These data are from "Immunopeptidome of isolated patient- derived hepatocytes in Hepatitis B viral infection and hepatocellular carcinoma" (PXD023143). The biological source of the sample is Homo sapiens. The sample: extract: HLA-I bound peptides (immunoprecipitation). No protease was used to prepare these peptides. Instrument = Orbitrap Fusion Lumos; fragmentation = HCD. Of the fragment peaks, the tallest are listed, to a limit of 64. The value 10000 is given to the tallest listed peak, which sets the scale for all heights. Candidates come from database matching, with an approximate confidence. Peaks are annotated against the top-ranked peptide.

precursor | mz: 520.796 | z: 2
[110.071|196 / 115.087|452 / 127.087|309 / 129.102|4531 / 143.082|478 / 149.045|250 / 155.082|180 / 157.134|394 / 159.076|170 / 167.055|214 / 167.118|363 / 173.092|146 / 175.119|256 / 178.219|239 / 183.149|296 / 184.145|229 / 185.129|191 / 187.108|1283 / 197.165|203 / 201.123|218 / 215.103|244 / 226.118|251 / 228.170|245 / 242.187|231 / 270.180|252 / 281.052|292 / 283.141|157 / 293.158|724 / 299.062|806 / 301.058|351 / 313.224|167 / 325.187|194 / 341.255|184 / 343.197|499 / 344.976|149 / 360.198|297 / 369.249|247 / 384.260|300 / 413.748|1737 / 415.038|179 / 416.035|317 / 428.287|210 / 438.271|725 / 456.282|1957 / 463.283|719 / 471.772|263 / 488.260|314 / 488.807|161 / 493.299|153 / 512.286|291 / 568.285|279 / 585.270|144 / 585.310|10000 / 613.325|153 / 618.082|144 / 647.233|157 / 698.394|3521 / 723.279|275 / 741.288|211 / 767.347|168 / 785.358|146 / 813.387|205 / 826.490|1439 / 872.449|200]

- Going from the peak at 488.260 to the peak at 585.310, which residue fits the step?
  Measured gap 97.050 versus residue mass 97.053: a match to proline (P).

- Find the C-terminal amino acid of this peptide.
  Arginine, i.e. R.

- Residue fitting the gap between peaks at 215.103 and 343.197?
  It works out to 128.094, which fits lysine (K) (residue mass 128.095).

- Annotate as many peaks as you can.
  175.119 -> y1; 360.198 -> y3; 488.260 -> y4; 585.310 -> y5; 293.158 -> y5^2+; 698.394 -> y6; 826.490 -> y7; 413.748 -> y7^2+; 463.283 -> y8^2+; 215.103 -> b2; 343.197 -> b3; 456.282 -> b4; 568.285 -> y5-NH3; 325.187 -> b3-H2O; 438.271 -> b4-H2O; 187.108 -> a2; 428.287 -> a4; 512.286 -> precursor-NH3^2+; 226.118 -> int PQ; 228.170 -> int VK; 242.187 -> int KL; 283.141 -> int PQG; 341.255 -> int VKL

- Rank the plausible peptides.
  DVKLPQGQR - 99%

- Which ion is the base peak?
  Peak at m/z 585.310, assigned y5: the last 5 residues (PQGQR), charge 1+.